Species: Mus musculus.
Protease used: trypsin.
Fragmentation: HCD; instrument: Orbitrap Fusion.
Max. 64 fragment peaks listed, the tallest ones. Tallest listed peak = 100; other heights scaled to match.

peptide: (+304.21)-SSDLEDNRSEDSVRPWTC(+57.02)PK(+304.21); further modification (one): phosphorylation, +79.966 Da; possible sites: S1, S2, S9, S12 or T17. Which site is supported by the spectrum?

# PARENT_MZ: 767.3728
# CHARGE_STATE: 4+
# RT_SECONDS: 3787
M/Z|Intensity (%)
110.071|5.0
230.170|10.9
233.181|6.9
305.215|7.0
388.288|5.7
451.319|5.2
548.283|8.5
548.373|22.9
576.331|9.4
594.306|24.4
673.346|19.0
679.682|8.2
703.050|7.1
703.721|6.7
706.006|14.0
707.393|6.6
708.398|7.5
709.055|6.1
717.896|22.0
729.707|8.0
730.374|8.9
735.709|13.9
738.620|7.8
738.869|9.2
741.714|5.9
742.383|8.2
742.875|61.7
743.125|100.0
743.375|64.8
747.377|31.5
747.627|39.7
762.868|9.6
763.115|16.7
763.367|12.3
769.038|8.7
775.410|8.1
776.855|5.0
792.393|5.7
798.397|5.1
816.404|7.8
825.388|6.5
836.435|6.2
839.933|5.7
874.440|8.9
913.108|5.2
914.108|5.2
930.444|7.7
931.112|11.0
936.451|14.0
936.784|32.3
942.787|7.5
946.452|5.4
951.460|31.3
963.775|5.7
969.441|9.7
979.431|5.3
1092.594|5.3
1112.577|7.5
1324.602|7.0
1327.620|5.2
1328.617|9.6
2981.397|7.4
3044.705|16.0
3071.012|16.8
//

Looking at y9++ at 717.896, y10++ at 775.410 and y11++ at 839.933, the match is with S9, not with S12. b3 at 594.306, y14+++ at 706.006 and b6 at 951.460 can be explained by S9 but not by S2. Localization to S9 is in line with b3 at 594.306, y14+++ at 706.006 and b6 at 951.460; localization to S1 is not. The peptide is (+304.21)-SSDLEDNRS(+79.97)EDSVRPWTC(+57.02)PK(+304.21), with the modification on S9.

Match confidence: firm
Assignments: y1 (451.319), y2 (548.373), y3 (708.398), y6 (1092.594), y9++ (717.896), y10++ (775.410), y11++ (839.933), y14+++ (706.006), b3 (594.306), b4 (707.393), b5 (836.435), b6 (951.460), y12-H3PO4++ (874.440), b14-NH3++ (979.431), parent-H3PO4++++ (742.875), parent-H2O++++ (762.868), parent-NH3++++ (763.115), whole tag (305.215), parent-H3PO4++++ 13C (743.125), parent-H3PO4++++ 13C2 (743.375), parent-NH3++++ 13C (763.367)